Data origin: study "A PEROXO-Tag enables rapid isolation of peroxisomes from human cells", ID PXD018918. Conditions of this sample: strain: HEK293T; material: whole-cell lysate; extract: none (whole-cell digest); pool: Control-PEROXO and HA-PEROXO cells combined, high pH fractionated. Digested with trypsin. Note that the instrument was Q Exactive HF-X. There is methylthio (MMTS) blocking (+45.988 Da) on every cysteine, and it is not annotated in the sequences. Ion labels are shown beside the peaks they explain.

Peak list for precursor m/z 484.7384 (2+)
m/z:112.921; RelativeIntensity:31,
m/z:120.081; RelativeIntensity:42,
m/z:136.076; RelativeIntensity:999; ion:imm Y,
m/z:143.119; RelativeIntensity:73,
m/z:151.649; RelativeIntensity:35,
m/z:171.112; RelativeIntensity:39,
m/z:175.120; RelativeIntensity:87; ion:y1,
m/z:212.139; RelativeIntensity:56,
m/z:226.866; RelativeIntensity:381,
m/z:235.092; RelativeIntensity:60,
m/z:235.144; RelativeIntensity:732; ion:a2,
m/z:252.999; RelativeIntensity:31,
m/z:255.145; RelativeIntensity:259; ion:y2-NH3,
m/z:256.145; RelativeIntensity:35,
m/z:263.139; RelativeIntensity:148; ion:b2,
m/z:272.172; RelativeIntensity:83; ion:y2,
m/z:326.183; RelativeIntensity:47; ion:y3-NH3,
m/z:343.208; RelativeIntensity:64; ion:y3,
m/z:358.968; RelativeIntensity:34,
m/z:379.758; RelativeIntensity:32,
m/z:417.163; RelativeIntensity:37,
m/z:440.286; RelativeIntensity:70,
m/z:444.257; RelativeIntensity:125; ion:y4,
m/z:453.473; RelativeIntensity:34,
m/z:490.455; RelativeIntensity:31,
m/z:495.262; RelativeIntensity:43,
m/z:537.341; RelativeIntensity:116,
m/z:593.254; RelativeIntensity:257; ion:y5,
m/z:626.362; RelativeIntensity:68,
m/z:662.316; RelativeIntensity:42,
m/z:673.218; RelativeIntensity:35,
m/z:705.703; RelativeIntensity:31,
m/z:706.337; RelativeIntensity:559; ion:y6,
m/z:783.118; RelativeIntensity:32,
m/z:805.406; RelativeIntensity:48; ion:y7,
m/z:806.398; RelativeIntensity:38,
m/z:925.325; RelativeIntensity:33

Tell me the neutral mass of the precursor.
967.462 Da, calculated as (m/z − 1.00728) × 2.

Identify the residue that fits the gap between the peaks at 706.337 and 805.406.
gap=99.069; residue=valine (V); residue mass=99.068

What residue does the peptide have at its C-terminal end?
Arginine [R].

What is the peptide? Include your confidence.
YVLCTAPR
Estimated confidence: 99%

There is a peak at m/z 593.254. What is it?
m/z 593.254 corresponds to y5, i.e. the last 5 residues (CTAPR), charge 1+.

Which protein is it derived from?
DNA replication licensing factor MCM3 (MCM3, P25205), residues 357 to 364.

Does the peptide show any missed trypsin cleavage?
No missed cleavages.